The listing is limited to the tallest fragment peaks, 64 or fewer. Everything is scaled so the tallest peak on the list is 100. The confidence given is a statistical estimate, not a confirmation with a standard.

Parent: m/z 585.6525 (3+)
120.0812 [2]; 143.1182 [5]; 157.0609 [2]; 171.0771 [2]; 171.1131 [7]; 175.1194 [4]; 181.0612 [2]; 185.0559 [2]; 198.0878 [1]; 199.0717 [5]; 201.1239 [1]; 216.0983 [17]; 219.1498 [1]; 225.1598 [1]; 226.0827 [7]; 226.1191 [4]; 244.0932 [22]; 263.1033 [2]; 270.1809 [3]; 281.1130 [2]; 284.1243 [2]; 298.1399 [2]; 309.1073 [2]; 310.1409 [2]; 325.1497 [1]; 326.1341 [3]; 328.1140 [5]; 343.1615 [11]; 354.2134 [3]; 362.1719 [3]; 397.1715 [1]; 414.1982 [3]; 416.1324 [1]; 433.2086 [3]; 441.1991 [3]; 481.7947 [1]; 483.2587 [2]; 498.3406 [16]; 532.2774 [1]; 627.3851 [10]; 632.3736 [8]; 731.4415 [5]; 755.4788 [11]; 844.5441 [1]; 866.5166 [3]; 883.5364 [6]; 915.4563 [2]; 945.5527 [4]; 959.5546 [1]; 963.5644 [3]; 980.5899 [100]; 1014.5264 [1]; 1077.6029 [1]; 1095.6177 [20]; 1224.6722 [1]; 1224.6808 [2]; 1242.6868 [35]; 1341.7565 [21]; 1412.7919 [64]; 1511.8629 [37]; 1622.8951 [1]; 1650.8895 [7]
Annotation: {"imm. F": 120.0812, "VA-28 internal": 143.1182, "VA internal": 171.1131, "y1": 175.1194, "a2": 216.0983, "b2-18": 226.0827, "PQ internal": 226.1191, "b2": 244.0932, "FD internal": 263.1033, "VAV internal": 270.1809, "b3-18": 325.1497, "b3-17": 326.1341, "b3": 343.1615, "PQK internal": 354.2134, "VFD internal": 362.1719, "b4-17": 397.1715, "b4": 414.1982, "AVFD internal": 433.2086, "y8-18^2": 481.7947, "PQKE internal": 483.2587, "y4": 498.3406, "y5": 627.3851, "y6": 755.4788, "y7-17": 866.5166, "y7": 883.5364, "y8-17": 963.5644, "y8": 980.5899, "y9-18": 1077.6029, "y9": 1095.6177, "y10-18": 1224.6722, "y10": 1242.6868, "y11": 1341.7565, "y12": 1412.7919, "y13": 1511.8629, "y14-18": 1622.8951}
Proposed peptide: NEVAVFDPQKEPLLR
ID confidence: near certain
Chemical formula: C79H127N21O24 | Precursor mass error: -0.3 ppm | Backbone bonds with an ion: 11 of 14 | Protein: ribonucleoside-diphosphate reductase (LOC113496347, A0A7E5VSQ2) | Protein's organism: Trichoplusia ni | Observed mass: 1753.936 Da | Order taken from the database: N1-E2, P12-L14

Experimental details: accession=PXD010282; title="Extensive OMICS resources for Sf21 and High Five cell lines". Species in the dataset: Spodoptera frugiperda and Trichoplusia ni. Conditions of this sample: strain: High Five; material: cells; extract: tryptic peptides, high pH reversed-phase prefractionated; method: MaxQuant Andromeda peak list, HCD FTMS. The digest was prepared with trypsin. Multiply charged fragments may be listed at their singly charged m/z, since the data were charge-deconvoluted.